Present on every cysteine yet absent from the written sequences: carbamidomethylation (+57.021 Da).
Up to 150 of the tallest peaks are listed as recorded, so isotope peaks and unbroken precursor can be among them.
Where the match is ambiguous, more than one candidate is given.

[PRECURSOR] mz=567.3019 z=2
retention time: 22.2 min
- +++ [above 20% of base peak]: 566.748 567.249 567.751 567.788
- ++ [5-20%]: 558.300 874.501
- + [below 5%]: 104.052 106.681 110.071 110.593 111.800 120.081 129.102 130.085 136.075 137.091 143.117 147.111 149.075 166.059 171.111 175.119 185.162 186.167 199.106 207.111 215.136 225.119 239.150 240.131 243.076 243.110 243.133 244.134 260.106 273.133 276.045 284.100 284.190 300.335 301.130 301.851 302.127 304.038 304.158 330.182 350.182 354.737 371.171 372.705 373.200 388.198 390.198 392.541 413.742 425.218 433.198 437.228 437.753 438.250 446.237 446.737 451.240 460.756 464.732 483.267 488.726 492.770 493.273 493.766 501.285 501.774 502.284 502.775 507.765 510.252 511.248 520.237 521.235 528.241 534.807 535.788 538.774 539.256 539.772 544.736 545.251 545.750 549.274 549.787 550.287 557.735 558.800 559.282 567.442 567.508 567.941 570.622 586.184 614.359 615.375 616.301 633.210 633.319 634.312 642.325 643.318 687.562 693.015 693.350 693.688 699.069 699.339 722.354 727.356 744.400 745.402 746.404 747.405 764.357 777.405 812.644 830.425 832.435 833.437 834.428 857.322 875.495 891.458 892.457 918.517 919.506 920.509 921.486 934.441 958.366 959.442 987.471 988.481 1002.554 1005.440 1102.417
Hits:
- MQKLLSEER, high
PTMs: none; Elemental formula: C47H84N14O16S; Calculated monoisotopic mass: 1132.5910 Da; Matched intensity: 15%; Cleavages seen: 8 of 8; Observed mass: 1132.589 Da; Order not fixed by the main ion series: none
Peaks accounted for:
ion	m/z
M immonium	104.052
y1	175.119
b2-NH3	243.076
b2	260.106
y2	304.158
b3-NH3	371.171
b3	388.198
y3	433.198
y7++	437.753
b4-H2O	483.267
y8-H2O++	492.770
y8-NH3++	493.273
b4	501.285
y8++	501.774
b4 isotope	502.284
y4	520.237
prec-H2O++	558.300
prec-H2O++ isotope	558.800
b5	614.359
y5-NH3	616.301
y5	633.319
y6	746.404
y6 isotope	747.405
y7	874.501
y8	1002.554

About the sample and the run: Experimental condition: run type: standard. How were the ions fragmented? By HCD. Origin: chemical peptide synthesis.